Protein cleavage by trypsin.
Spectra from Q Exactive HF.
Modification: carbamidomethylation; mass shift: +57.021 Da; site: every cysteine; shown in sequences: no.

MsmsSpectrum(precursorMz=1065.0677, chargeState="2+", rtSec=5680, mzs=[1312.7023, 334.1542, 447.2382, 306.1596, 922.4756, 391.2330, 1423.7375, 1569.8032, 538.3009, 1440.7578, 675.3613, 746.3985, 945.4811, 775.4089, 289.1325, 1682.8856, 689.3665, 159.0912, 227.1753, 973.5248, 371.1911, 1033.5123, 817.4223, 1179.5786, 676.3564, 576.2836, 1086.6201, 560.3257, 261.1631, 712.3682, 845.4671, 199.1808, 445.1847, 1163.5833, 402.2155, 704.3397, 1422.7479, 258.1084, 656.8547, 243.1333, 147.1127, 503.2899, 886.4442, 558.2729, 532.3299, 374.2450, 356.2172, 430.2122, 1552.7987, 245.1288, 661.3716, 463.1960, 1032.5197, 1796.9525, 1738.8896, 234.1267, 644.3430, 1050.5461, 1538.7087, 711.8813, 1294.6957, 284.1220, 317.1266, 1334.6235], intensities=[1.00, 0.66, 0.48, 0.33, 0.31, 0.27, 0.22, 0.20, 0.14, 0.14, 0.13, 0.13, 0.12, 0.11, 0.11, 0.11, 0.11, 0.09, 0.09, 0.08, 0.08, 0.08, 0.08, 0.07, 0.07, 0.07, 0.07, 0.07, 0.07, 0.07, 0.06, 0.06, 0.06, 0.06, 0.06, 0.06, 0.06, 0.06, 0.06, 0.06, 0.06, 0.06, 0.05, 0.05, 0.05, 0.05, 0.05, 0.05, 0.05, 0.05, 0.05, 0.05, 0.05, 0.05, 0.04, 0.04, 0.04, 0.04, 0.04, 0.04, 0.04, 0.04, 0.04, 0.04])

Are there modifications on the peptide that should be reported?
Modifications to report: none.

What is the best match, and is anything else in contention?
WFLLEQPEIQVAHFPFK
Match confidence: 99%
Not ruled out: n/a

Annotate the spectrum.
* 147.1127 = y1
* 391.2330 = y3
* 538.3009 = y4
* 675.3613 = y5
* 746.3985 = y6
* 845.4671 = y7
* 973.5248 = y8
* 1312.7023 = y11
* 656.8547 = y11²⁺
* 1440.7578 = y12
* 1569.8032 = y13
* 1682.8856 = y14
* 334.1542 = b2
* 447.2382 = b3
* 560.3257 = b4
* 689.3665 = b5
* 817.4223 = b6
* 1738.8896 = b14
* 1294.6957 = y11-H2O
* 1422.7479 = y12-H2O
* 1423.7375 = y12-NH3
* 711.8813 = y12-H2O²⁺
* 712.3682 = y12-NH3²⁺
* 306.1596 = a2
* 532.3299 = a4
* 661.3716 = a5
* 199.1808 = int(LL-CO)
* 227.1753 = int(LL)
* 243.1333 = int(LE)
* 245.1288 = int(FP)
* 258.1084 = int(EQ)
* 356.2172 = int(LLE)
* 371.1911 = int(LEQ)
* 374.2450 = int(FLL)
* 159.0912 = immonium W

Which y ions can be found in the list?
y1, y3, y4, y5, y6, y7, y8, y11, y12, y13 and y14.

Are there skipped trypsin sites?
None.